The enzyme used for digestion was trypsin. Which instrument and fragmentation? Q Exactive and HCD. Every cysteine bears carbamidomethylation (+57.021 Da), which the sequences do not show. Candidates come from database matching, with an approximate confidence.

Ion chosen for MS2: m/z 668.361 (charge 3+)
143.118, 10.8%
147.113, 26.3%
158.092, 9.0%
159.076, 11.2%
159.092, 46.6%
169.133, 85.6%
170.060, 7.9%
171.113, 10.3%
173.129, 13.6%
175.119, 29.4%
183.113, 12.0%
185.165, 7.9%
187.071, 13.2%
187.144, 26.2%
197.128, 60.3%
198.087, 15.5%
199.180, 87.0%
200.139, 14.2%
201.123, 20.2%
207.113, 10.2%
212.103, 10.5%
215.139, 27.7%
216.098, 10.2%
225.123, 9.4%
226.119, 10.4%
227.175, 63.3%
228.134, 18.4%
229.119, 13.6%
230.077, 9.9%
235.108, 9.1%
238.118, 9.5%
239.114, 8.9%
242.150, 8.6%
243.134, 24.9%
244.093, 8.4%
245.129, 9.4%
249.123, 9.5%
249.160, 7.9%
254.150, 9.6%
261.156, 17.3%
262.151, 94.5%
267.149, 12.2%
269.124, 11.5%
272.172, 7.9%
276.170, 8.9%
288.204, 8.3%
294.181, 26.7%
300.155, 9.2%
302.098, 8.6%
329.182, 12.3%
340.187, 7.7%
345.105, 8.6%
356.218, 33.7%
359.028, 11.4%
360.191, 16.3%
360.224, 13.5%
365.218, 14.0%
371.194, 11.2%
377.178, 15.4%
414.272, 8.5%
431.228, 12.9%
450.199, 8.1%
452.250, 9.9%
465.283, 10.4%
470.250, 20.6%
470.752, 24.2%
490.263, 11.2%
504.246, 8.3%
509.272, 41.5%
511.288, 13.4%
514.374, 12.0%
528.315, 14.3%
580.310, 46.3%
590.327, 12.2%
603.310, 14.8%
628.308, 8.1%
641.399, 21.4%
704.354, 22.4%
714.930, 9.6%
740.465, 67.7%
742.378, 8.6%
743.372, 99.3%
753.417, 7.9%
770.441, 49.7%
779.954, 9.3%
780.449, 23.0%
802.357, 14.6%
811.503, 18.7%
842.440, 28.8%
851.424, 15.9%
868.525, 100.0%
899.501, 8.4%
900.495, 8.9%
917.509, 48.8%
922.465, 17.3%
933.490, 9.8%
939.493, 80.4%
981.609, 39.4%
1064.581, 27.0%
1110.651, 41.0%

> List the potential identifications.
KATLNLEFFPVYAGSAFK
Probability: 0.99
Also possible: none

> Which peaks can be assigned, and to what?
[(743.372, "y7"), (939.493, "y9"), (770.441, "b7"), (917.509, "b8"), (580.310, "y6"), (509.272, "y5"), (842.440, "y8"), (1064.581, "b9"), (294.181, "y2"), (147.113, "y1"), (470.752, "y9²⁺ isotope"), (641.399, "b6"), (470.250, "y9²⁺"), (922.465, "y9-NH3"), (360.191, "int PVY"), (198.087, "int AGS-H2O"), (528.315, "b5"), (200.139, "b2"), (365.218, "y3"), (511.288, "b5-NH3"), (431.228, "int PVYA"), (329.182, "int TLN"), (183.113, "y3²⁺"), (216.098, "int AGS"), (452.250, "y4"), (276.170, "y2-H2O"), (414.272, "b4"), (899.501, "b8-H2O"), (504.246, "int NLEF"), (753.417, "b7-NH3")]

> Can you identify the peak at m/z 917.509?
The peak at m/z 917.509 is b8: the first 8 residues (KATLNLEF), charge 1+.

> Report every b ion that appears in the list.
b2, b4, b5, b6, b7, b8 and b9.

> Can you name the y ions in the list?
y1, y2, y3, y4, y5, y6, y7, y8 and y9.